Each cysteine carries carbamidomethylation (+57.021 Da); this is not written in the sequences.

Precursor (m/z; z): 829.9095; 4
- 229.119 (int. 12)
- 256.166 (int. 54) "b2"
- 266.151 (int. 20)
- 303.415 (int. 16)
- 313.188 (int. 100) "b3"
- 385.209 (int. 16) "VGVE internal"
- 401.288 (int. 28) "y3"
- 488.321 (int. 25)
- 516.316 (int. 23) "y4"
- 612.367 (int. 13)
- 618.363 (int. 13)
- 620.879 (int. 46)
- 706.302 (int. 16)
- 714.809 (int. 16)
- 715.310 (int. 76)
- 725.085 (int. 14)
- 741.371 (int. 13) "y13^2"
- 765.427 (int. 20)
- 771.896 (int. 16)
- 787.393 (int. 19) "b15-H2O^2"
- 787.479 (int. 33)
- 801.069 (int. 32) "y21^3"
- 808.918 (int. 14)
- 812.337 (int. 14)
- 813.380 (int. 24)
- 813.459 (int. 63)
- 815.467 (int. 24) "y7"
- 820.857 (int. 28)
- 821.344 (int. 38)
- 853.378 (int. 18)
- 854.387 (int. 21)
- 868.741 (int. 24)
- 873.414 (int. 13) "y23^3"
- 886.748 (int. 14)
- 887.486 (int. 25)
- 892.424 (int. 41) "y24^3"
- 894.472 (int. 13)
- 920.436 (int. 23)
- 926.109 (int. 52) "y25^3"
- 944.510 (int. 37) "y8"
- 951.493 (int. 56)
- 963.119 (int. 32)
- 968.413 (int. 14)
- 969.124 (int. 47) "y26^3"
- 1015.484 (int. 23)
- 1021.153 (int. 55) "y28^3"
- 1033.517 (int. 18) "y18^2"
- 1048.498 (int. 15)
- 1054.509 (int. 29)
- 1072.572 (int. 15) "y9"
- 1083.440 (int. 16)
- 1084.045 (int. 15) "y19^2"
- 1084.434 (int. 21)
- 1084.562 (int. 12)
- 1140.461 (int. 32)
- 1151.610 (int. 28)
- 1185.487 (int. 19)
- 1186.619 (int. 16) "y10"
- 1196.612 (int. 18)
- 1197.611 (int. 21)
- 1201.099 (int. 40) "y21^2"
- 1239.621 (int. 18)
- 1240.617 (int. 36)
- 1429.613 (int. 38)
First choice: (+43.01)-IVGVETGGCPHTAIREDASHNQEAIDDLLR
P(correct): 0.80
Lower-ranked matches: none
Neutral mass: 3315.609 Da

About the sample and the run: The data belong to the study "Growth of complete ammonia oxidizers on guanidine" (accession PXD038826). The sample material stems from Candidatus Nitrospira inopinata. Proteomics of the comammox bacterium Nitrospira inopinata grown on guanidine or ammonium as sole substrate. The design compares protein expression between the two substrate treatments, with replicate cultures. The proteins had been digested by trypsin. Instrument and fragmentation method: Q Exactive HF, HCD.